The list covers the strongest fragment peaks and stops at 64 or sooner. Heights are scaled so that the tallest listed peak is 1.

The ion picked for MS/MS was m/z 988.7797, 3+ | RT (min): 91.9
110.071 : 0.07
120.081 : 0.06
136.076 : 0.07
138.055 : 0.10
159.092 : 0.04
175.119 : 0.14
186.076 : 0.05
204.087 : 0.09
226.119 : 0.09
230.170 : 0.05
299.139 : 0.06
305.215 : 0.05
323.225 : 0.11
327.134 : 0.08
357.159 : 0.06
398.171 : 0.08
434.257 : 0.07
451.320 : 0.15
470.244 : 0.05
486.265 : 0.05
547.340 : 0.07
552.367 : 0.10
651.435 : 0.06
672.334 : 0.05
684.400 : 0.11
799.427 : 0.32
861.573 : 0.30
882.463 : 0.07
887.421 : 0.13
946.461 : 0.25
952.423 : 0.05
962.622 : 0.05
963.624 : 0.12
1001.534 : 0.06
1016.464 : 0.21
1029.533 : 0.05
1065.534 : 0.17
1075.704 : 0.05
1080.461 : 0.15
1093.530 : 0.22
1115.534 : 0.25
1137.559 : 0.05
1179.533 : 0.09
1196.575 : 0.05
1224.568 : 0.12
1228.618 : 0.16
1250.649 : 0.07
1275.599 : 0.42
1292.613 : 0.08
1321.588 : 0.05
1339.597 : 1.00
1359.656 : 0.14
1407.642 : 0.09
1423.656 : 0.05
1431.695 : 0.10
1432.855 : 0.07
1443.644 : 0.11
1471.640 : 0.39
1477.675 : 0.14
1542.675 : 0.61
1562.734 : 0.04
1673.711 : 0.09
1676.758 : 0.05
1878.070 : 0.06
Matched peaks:
y1 +R 175.119
y9 1080.461
y10 +V 1179.533
y11 +L 1292.613
y12 +M 1423.656
b1 +[+304.2071]-E 434.257
b2 +L 547.340
b3 +H 684.400
b4 +D 799.427
b5 +M[+15.9949] 946.461
b6 +F 1093.530
b7 +M 1224.568
b8 +D 1339.597
y4-64 486.265
y6-64 672.334
y8-64 887.421
y9-64 1016.464
y10-64 1115.534
y11-64 1228.618
y12-64 1359.656
y13-17 1477.675
y15-64 1676.758
b5-64 882.463
b6-64 1029.533
b8-64 1275.599
b8-18 1321.588
a6 1065.534
a7 1196.575
H immonium 110.071
F immonium 120.081
cleaved tag 305.215
ID: [+304.2071]-ELHDM[+15.9949]FMDMAMLVESQGEM[+15.9949]IDR, 99%
PTMs: a TMTpro tag on the N-terminus, oxidation on M5 and oxidation on M19 | Chemical formula: C117[13C]7H199N29[15N]2O42S5 | Calculated mass: 2963.3168 Da | From protein: Syntaxin-1A (Stx1a, P32851) | Position in protein: 211-232 | Protein's organism: Rattus norvegicus | Order taken from the database: M9-A10, E14-D21

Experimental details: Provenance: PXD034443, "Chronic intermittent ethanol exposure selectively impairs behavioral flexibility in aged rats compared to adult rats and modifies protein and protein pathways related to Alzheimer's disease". Species sampled: Rattus norvegicus. Sample details: material: hippocampus; time: young adult (8 weeks old at start); tmt mix: ethanol gavage and water gavage rats; fraction: 17. Protease used: trypsin. Instrument for these spectra: Q Exactive HF.